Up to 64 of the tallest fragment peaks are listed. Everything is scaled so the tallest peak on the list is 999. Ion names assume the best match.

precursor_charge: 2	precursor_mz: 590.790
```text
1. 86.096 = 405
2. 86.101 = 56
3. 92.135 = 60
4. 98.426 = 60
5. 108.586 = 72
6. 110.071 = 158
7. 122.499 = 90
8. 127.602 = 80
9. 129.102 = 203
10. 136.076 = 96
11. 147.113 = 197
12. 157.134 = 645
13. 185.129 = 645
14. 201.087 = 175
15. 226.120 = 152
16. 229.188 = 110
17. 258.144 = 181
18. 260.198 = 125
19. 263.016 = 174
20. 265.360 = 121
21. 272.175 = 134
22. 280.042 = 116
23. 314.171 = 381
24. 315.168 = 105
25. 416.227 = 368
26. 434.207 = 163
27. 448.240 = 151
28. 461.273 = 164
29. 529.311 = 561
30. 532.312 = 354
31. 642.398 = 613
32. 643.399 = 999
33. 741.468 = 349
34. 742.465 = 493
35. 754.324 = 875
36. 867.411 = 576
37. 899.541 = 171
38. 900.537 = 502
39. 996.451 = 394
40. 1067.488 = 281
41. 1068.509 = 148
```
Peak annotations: 754.324 [y6] | 157.134 [a2] | 185.129 [b2] | 867.411 [y7] | 86.096 [imm. L/I] | 996.451 [y8] | 314.171 [b3] | 532.312 [y5] | 1067.488 [y9] | 129.102 [y1-H2O] | 147.113 [y1] | 258.144 [y5-NH3^2] | 201.087 [internal-AE] | 461.273 [y4] | 434.207 [y7^2] | 260.198 [y2] | 315.168 [internal-NSI]
Best match: IAELC[Cysteinyl]ANSIK - strong
Mods: cysteinylation on C5; Theoretical neutral mass: 1179.5628 Da; Intensity explained: 50%; Bond coverage: 8 of 9; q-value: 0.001; Residues the ladder does not order: N7-S8

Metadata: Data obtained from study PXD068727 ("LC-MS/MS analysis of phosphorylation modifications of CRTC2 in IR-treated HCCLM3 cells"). Organism(s): Homo sapiens. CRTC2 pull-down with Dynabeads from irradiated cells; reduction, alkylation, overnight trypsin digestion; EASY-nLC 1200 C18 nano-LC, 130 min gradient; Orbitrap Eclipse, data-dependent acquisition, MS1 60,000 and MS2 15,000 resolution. Conditions of this sample: strain: HCCLM3; material: cells; treatment: ionizing irradiation; extract: CRTC2 pull-down, tryptic digest. The enzyme used for digestion was trypsin. The peptide ions were fragmented by HCD; the mass spectrometer was Orbitrap Eclipse.